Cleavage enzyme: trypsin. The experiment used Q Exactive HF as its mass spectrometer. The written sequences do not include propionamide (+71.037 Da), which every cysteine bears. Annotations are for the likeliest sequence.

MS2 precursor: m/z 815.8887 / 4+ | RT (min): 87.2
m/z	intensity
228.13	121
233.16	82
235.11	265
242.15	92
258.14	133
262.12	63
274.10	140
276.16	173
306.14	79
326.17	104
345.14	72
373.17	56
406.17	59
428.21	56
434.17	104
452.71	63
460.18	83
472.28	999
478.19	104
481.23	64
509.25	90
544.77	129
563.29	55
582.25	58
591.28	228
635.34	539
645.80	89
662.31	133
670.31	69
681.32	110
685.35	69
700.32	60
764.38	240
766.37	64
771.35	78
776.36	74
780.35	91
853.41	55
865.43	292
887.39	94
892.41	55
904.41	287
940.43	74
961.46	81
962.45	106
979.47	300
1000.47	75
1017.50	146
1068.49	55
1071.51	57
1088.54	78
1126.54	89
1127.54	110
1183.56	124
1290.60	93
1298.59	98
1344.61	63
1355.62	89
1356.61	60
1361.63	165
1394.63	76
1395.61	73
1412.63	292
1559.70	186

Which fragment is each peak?
ion	m/z
internal VQ	228.13
b2	235.11
internal QL	242.15
y2-H2O	258.14
internal FN	262.12
internal ASD	274.10
y2	276.16
b3	306.14
internal PVE	326.17
internal NTE	345.14
internal SDAV	373.17
internal N[Deamidated]GFN	434.17
b5-H2O	460.18
y4	472.28
b5	478.19
y8-H2O^2+	481.23
b6	591.28
y5	635.34
b7	662.31
y6	764.38
y14-H2O^2+	771.35
b8	776.36
y14^2+	780.35
y7	865.43
b9-NH3	887.39
y16-NH3^2+	892.41
b9	904.41
y8-H2O	961.46
y8-NH3	962.45
y8	979.47
b10-NH3	1000.47
b10	1017.50
b11-NH3	1071.51
b11	1088.54
y9	1126.54
y9 13C	1127.54
y10	1183.56
b13	1290.60
y11	1298.59
b14-NH3	1344.61
b14	1361.63
y13-H2O	1394.63
y13-NH3	1395.61
y13	1412.63
y14	1559.70

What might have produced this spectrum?
AYAGDIANQLASDAVQIFGGN[Deamidated]GFNTEYPVEK
Est. probability: 0.98

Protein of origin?
Medium-chain specific acyl-CoA dehydrogenase, mitochondrial (ACADM, Q3SZB4), residues 359 to 389.

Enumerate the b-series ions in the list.
b2, b3, b5, b6, b7, b8, b9, b10, b11, b13 and b14.

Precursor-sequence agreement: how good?
The error is -1.6 ppm relative to the theoretical m/z of 815.8900.